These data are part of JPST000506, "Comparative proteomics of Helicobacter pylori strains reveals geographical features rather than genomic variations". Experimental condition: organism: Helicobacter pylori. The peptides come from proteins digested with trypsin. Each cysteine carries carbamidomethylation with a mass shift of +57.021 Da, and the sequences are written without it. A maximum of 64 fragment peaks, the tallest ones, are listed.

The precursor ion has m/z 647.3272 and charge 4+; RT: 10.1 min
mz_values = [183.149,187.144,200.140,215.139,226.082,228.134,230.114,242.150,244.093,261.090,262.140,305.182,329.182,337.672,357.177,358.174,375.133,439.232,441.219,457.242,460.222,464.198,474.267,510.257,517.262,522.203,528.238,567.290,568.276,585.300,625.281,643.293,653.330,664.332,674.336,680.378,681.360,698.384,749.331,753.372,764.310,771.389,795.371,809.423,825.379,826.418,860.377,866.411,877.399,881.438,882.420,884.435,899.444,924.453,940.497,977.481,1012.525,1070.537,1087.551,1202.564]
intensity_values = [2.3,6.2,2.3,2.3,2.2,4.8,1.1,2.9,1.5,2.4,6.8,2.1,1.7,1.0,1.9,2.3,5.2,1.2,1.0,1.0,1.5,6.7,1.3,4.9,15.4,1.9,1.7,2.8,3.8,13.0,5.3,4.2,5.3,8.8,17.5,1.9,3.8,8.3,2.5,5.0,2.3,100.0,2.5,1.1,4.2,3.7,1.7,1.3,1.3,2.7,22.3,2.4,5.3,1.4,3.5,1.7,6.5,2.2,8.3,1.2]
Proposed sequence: INTQQIQNFMENIIQPPISDDK [99%]
PTMs: none | Chemical formula: C112H180N30O38S | Calculated mass: 2585.2796 Da | Precursor mass error: +0.1 ppm | Matched intensity: 76% | Bonds covered: 12 of 21 | Taxon: Helicobacter pylori | Order not shown by the fragments: I1-N2, Q7-F9, M10-I13, P17-I18, S19-D20, D21-K22
Fragment ions: 262.14 -> y2 +DK, 464.20 -> y4 +SD, 674.34 -> y6 +PI, 337.67 -> y6 2+, 771.39 -> y7 +P, 899.44 -> y8 +Q, 1012.53 -> y9 +I, 228.13 -> b2 +IN, 329.18 -> b3 +T, 457.24 -> b4 +Q, 585.30 -> b5 +Q, 698.38 -> b6 +I, 1087.55 -> b9 +QNF, 753.37 -> y7-H2O, 881.44 -> y8-H2O, 882.42 -> y8-NH3, 441.22 -> y8-H2O 2+, 439.23 -> b4-H2O, 567.29 -> b5-H2O, 568.28 -> b5-NH3, 680.38 -> b6-H2O, 681.36 -> b6-NH3, 809.42 -> b7-NH3, 1070.54 -> b9-NH3, 200.14 -> a2, 226.08 -> EN-H2O internal, 230.11 -> TQ internal, 242.15 -> QI internal, 244.09 -> EN internal, 261.09 -> ME internal, 357.18 -> ENI internal, 358.17 -> TQQ internal, 375.13 -> MEN internal, 510.26 -> PPISD internal, 522.20 -> NFME internal, 625.28 -> PPISDD internal